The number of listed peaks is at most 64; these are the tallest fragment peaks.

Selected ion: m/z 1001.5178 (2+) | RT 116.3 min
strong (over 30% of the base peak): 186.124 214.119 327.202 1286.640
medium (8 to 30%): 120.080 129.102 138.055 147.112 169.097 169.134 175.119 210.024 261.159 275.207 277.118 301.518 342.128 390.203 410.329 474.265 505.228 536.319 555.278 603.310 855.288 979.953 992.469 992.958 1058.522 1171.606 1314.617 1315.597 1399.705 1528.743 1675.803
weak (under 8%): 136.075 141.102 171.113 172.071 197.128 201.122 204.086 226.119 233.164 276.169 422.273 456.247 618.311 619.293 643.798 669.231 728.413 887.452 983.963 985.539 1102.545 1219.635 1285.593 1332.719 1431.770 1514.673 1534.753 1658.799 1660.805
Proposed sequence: NVIFEIDLGNSTYNFKK (secure, 99%)
PTMs: none | Mass error: +0.2 ppm | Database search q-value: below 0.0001 | Order not shown by the fragments: N1-V2, G9-N10, S11-Y13
Peak labels: 120.08: imm. F | 129.10: y_1-H2O | 136.08: imm. Y | 147.11: y_1 | 171.11: internal LG | 172.07: internal GN | 186.12: a_2 | 214.12: b_2 | 233.16: internal IF-CO | 261.16: internal IF | 275.21: y_2 | 276.17: internal FK | 277.12: internal FE | 327.20: b_3 | 390.20: internal IFE | 422.27: y_3 | 474.27: b_4 | 505.23: internal FEID | 536.32: y_4 | 603.31: b_5 | 887.45: y_7 | 1058.52: y_9 | 1171.61: y_10 | 1286.64: y_11 | 1399.71: y_12 | 1528.74: y_13 | 1658.80: y_14-NH3 | 1675.80: y_14

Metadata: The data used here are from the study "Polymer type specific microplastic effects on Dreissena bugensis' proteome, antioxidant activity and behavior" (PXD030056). The sample was prepared from Dreissena rostriformis bugensis. Enzymatic digestion was performed using trypsin. Mass spectrometer used: Q Exactive HF-X.